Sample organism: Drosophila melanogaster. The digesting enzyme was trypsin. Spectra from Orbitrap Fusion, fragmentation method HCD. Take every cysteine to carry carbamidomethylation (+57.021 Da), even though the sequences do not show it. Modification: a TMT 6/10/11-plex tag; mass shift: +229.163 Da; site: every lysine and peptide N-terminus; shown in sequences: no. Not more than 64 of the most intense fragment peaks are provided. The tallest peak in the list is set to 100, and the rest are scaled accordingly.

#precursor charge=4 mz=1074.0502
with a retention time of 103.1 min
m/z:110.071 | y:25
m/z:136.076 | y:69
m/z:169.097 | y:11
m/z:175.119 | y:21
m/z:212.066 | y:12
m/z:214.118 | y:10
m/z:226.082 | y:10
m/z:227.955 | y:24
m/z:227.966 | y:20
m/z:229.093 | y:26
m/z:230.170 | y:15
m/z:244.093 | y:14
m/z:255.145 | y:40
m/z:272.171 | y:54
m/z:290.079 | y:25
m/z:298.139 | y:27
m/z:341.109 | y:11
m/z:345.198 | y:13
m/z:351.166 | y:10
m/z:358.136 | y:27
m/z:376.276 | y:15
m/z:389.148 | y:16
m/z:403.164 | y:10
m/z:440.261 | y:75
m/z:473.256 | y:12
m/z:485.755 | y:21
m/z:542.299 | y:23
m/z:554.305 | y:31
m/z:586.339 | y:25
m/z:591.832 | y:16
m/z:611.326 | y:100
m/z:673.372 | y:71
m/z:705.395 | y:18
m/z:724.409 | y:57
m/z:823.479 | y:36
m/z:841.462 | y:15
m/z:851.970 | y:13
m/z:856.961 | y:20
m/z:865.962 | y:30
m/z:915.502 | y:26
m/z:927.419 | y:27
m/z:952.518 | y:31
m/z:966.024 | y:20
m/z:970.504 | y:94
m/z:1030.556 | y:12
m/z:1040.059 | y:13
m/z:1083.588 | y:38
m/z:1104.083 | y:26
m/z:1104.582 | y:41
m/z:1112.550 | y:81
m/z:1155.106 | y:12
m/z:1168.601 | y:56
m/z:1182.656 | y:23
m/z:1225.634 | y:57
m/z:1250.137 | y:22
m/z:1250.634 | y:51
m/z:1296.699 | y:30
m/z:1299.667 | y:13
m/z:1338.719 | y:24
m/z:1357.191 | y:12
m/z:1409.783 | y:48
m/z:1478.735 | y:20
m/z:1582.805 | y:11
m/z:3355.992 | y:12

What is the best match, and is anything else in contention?
DQLSPAEIVNLPSHVTFEEYVNNEIICEVLGNPAPR
Reliability: very high, 99%

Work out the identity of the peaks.
ion	m/z
y1+	175.119
y2+	272.171
y4+	440.261
y5+	554.305
y6+	611.326
y7+	724.409
y8+	823.479
y9+	952.518
y10+	1112.550
y11+	1225.634
y12+	1338.719
b1+	345.198
b2+	473.256
b3+	586.339
b4+	673.372
b6+	841.462
b7+	970.504
b8+	1083.588
b9+	1182.656
b10+	1296.699
b11+	1409.783
b14++	865.962
b15++	915.502
b16++	966.024
b18++	1104.083
b19++	1168.601
b20++	1250.137
b21++	1299.667
y2-NH3+	255.145
b14-H2O++	856.961
b17-H2O++	1030.556
b26-NH3++	1582.805
PA internal	169.097
VN internal	214.118
NE-H2O internal	226.082
NN internal	229.093
NE internal	244.093
CE internal	290.079
PAE internal	298.139
NNE internal	358.136
CEV internal	389.148
ICE internal	403.164
imm. H	110.071
imm. Y	136.076
intact tag	230.170
b18++ isotope	1104.582
b20++ isotope	1250.634